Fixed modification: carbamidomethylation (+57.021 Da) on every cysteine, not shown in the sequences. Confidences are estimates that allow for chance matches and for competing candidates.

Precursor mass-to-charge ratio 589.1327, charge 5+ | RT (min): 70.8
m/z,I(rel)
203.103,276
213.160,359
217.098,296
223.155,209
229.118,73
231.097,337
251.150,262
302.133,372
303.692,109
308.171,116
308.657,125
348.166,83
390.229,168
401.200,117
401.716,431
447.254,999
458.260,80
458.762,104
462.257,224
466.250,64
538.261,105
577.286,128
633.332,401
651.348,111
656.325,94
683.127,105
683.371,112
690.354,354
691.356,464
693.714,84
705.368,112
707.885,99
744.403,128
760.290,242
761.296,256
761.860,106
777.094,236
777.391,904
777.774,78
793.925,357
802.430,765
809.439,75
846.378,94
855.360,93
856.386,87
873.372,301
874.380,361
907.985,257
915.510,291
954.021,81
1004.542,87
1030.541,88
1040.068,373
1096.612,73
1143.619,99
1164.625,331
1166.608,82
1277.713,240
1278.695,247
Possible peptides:
#1 IVTEAVHIATTGRPGPVVIDLPKDVSEK, 0.90
Mods: none | Formula: C131H221N35O41 | Monoisotopic mass: 2940.6284 Da | Precursor mass error: -0.4 ppm | Matched intensity: 32% | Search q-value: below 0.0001 | From protein: Acetolactate synthase (IGS65_006660, A0AAX1K113) | Protein positions: 147-174 | Neutral mass: 2940.627 Da | Order not shown by the fragments: I1-V2, T3-V6, T11-V18, V25-K28
Ion assignments:
802.430 → y7
401.716 → y7^2
1040.068 → y20^2
302.133 → internal-TEA
213.160 → b2
915.510 → y8
777.094 → y22^3
462.257 → y4
577.286 → y5
401.200 → internal-VTEA
308.171 → internal-AVH
705.368 → y6
458.762 → b9-H2O^2
1143.619 → y10
656.325 → internal-PKDVSE
1030.541 → y9
1004.542 → y19^2
693.714 → y20^3
954.021 → y18^2
458.260 → y8^2
1096.612 → y21^2

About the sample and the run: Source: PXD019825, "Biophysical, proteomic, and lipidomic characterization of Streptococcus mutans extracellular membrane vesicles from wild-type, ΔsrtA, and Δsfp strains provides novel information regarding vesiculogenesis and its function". The sample derives from Streptococcus mutans serotype C. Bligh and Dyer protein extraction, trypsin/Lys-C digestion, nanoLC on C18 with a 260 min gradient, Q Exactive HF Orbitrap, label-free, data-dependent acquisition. The sample: material: cytoplasmic membrane; medium: Terleckyj defined medium; genotype: srtA deletion. The peptides result from digestion with trypsin. MS/MS acquired on Q Exactive HF.